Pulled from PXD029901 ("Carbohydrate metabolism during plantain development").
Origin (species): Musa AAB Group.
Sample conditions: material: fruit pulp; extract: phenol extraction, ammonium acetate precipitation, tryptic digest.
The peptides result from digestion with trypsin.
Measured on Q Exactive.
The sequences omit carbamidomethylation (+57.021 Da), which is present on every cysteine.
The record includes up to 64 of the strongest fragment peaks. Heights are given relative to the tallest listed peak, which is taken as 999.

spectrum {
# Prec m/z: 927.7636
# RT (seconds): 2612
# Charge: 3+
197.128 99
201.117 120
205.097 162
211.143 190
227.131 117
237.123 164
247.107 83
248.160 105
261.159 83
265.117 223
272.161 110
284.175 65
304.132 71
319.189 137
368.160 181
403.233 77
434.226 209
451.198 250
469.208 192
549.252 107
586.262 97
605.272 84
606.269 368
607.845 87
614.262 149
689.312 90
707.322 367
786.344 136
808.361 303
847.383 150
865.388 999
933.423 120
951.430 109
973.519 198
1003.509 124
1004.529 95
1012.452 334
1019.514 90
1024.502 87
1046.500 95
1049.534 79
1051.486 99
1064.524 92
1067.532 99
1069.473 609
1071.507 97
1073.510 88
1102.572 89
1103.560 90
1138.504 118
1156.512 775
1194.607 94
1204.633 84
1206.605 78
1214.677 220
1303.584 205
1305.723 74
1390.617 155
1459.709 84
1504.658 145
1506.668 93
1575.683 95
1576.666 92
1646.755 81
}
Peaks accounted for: y2 +TK = 248.160; y4 +DA = 434.226; y5 +D = 549.252; y6 +G = 606.269; y7 +T = 707.322; y8 +T = 808.361; y9 +G = 865.388; y10 +F = 1012.452; y11 +G = 1069.473; y12 +S = 1156.512; y13 +F = 1303.584; y14 +S = 1390.617; y15 +N = 1504.658; y16 +A = 1575.683; y17 +A = 1646.755; b2 +GF = 205.097; b3 +Y = 368.160; b4 +T = 469.208; b8 = 951.430; b9 +I = 1064.524; b11 +AA = 1206.605; y7-H2O = 689.312; y9-H2O = 847.383; y11-H2O = 1051.486; y12-H2O = 1138.504; b4-H2O = 451.198; b5-H2O = 614.262; b7-H2O = 786.344; b8-H2O = 933.423; b9-H2O = 1046.500; internal YT-CO = 237.123; internal YT-H2O = 247.107; internal FI = 261.159; internal YT = 265.117; internal AFIA = 403.233
Peptide: GFYTYTAFIAAANSFSGFGTTGDDATK (prob. 0.99)
Elemental formula: C127H177N29O42
Precursor mass error: +3.0 ppm
Intensity explained: 71%
Backbone bonds with an ion: 20 of 26
Precursor neutral mass: 2780.269 Da